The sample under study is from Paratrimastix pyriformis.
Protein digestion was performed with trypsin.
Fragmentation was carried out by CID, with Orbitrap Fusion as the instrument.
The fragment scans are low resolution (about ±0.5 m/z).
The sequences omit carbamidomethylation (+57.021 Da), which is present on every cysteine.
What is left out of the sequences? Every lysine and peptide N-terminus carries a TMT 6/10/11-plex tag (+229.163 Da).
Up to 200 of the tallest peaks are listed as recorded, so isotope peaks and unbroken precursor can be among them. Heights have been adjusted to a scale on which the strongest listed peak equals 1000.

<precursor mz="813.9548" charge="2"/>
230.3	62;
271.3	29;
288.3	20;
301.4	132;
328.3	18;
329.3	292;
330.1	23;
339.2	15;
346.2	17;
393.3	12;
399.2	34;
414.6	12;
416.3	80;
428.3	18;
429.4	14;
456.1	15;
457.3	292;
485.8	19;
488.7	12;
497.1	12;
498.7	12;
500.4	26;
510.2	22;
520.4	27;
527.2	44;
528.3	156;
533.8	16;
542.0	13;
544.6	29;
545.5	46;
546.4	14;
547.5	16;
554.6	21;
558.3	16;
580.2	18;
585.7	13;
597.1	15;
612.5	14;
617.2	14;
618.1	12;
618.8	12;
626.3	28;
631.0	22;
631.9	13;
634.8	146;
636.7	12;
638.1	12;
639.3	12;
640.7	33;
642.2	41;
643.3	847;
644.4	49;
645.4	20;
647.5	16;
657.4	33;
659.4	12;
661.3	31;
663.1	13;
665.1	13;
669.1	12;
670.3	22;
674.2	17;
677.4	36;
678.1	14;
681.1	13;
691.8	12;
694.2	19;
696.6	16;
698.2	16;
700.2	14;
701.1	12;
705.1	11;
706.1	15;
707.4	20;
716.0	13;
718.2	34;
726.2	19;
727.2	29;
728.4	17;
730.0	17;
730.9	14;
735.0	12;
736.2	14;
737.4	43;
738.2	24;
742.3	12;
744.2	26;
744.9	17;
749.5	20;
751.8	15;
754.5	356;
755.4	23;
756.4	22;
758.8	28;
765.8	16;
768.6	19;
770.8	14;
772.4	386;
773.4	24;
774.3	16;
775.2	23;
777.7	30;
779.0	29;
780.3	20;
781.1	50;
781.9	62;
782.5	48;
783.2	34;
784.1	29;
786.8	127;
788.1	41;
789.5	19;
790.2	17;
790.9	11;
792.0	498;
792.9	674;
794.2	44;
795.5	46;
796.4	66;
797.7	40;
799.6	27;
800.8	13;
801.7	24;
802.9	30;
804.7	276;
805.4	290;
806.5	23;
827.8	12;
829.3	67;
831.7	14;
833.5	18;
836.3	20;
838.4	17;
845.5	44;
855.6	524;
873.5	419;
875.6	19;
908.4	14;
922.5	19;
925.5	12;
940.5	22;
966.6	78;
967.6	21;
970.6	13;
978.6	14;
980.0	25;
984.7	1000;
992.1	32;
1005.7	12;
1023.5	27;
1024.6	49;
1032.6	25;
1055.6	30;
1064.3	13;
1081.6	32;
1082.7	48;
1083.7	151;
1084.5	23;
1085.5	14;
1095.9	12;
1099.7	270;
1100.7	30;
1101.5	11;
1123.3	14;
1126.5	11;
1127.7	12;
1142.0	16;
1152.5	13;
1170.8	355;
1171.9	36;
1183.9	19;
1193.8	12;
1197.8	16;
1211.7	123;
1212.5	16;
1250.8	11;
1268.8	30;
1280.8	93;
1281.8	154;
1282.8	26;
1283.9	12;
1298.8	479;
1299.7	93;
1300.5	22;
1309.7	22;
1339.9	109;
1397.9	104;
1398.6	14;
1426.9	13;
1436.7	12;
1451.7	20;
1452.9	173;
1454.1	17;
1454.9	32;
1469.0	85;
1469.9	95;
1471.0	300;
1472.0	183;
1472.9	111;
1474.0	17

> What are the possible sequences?
VQADETPLQGALR
Match confidence: 99%

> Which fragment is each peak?
271.3 -> y2-NH3, 301.4 -> a1, 329.3 -> b1, 416.3 -> y4, 457.3 -> b2, 500.4 -> a3, 528.3 -> b3, 626.3 -> b4-NH3, 643.3 -> b4, 644.4 -> b4+i, 657.4 -> y6, 754.5 -> y7, 772.4 -> b5, 773.4 -> b5+i, 855.6 -> y8, 873.5 -> b6, 966.6 -> y9-H2O, 984.7 -> y9, 1081.6 -> y10-H2O, 1082.7 -> y10-NH3, 1083.7 -> b8, 1084.5 -> b8+i, 1099.7 -> y10, 1100.7 -> y10+i, 1170.8 -> y11, 1171.9 -> y11+i, 1211.7 -> b9, 1268.8 -> b10, 1280.8 -> y12-H2O, 1281.8 -> y12-NH3, 1282.8 -> y12-NH3+i, 1298.8 -> y12, 1299.7 -> y12+i, 1339.9 -> b11, 1452.9 -> b12, 1454.1 -> b12+i

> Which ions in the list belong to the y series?
y4, y6, y7, y8, y9, y10, y11 and y12.

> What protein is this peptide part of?
Oxidized purine nucleoside triphosphate hydrolase (PAPYR_1324, A0ABQ8USN7), residues 43 to 55.